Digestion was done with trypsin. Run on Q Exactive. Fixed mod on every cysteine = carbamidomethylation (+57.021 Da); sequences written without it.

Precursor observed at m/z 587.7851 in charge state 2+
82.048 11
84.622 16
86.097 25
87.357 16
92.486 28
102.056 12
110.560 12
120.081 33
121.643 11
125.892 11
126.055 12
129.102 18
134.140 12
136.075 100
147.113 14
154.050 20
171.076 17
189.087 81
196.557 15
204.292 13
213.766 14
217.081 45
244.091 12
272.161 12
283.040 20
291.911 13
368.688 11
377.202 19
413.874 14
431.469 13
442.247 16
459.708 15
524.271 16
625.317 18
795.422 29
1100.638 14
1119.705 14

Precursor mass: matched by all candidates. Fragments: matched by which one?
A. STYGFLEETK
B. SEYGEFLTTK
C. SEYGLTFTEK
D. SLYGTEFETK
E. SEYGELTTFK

Answer: C
The b and y ions that match come to 3 for A, 3 for B, 6 for C, 3 for D and 3 for E.

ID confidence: 0.99
Peaks accounted for: immonium L/I (86.097), immonium E (102.056), immonium F (120.081), y1-H2O (129.102), immonium Y (136.075), y1 (147.113), a2 (189.087), b2 (217.081), internal-GLT (272.161), y3 (377.202), y4 (524.271), y5 (625.317), y7 (795.422)